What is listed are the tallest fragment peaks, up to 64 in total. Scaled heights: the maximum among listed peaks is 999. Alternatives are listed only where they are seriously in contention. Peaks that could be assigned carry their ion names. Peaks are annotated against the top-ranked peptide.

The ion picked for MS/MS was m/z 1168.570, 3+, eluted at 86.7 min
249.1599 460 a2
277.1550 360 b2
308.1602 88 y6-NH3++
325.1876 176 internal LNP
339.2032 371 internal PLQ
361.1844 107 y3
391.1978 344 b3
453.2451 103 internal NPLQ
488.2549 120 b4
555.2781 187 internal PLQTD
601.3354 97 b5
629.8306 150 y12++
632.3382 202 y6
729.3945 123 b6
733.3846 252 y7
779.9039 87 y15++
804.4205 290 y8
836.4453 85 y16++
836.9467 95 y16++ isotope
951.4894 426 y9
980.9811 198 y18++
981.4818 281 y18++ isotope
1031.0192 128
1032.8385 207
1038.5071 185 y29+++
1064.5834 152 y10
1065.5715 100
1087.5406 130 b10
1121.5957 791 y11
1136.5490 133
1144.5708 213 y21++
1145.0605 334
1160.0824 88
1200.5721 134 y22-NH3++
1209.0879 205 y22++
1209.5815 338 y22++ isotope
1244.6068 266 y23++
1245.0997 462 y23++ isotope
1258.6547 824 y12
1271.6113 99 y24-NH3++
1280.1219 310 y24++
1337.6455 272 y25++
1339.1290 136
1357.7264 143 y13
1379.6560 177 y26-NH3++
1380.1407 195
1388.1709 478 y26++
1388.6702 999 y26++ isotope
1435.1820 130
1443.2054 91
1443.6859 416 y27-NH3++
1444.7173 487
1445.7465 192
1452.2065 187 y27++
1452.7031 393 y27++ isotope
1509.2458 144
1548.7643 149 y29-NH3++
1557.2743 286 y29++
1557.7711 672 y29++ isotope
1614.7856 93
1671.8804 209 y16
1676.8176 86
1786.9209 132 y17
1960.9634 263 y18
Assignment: YLNPLQTDAAENNVC[Propionamide]DINSVHGLFATGTIEGR (confidence 99%)
Species: Homo sapiens; Residues whose order the peaks leave open: Y1-L2, N12-V14, N18-S19, G27-I29, E30-R32

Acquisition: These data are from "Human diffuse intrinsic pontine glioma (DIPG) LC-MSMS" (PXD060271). The sample derives from Homo sapiens. Cleaved with trypsin. Measured on Q Exactive HF (HCD).